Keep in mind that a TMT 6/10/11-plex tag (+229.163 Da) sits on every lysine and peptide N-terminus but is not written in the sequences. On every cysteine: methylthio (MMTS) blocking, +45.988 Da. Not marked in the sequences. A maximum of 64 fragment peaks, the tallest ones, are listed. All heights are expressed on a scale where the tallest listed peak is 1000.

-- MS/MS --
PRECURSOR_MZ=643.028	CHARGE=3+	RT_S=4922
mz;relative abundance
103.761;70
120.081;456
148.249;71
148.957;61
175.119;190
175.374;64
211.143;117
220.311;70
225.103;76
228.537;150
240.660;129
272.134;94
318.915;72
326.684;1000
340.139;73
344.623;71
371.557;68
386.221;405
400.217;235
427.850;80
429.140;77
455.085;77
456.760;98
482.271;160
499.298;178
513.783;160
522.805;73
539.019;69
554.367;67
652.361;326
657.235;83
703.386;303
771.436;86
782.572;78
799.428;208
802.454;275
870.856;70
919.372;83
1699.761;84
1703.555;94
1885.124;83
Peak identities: [(175.119, "y1 +R"), (499.298, "y4 +PLN"), (703.386, "y6 +GF"), (802.454, "y7 +V"), (240.660, "b2 2+ +LH"), (652.361, "b4 +GD"), (326.684, "b4 2+"), (799.428, "b5 +F"), (400.217, "b5 2+"), (456.760, "b6 2+ +L"), (513.783, "b7 2+ +N"), (272.134, "y2-NH3"), (482.271, "y4-NH3"), (771.436, "a5"), (211.143, "internal-PL"), (120.081, "immonium F")]
Possible identities: {"LHGDFLNVVGFPLNR": "confident, 99%"}
Mods: only the fixed ones
Theoretical neutral mass: 1926.0679 Da
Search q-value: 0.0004
Source protein: Acetylserotonin O-methyltransferase like (ASMTL, G1U071)
Organism: Oryctolagus cuniculus
Neutral mass: 1926.062 Da
Order not fixed by the main ion series: L1-H2, G3-D4, G10-F11, P12-N14

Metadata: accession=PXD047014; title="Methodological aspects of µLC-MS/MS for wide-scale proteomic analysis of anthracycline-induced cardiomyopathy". The sample under study is from Oryctolagus cuniculus. Cleavage enzyme: trypsin. Precursors were fragmented using HCD; instrument: Q Exactive.